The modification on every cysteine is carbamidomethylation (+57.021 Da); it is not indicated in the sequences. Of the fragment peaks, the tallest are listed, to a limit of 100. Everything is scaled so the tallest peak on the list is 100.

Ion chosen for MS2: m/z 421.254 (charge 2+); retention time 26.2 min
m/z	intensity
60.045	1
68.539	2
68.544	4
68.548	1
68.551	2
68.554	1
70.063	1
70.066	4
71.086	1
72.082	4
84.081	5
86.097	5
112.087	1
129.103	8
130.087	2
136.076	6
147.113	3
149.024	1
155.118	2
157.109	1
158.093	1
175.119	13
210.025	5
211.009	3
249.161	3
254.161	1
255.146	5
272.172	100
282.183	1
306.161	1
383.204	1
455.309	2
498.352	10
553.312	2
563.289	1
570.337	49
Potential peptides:
#1 AVKRDPR	90%
Mods: none
Explained intensity: 75%
Cleavages seen: 3 of 6
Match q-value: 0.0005
Neutral mass: 840.493 Da
Order taken from the database: A1-R4
Ions assigned:
272.17	y2
570.34	b5
175.12	y1
84.08	imm. K-NH3
255.15	y2-NH3
72.08	imm. V
70.07	imm. P
455.31	b4
553.31	b5-NH3
254.16	y2-H2O
158.09	y1-NH3
112.09	imm. R-NH3
282.18	b3-NH3
157.11	y1-H2O

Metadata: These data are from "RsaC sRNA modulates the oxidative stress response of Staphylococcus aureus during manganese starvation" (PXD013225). Sample from Staphylococcus aureus. Experimental condition: material: cytoplasmic proteins; method: label-free nanoLC-MS/MS. Digestion of the proteins employed trypsin.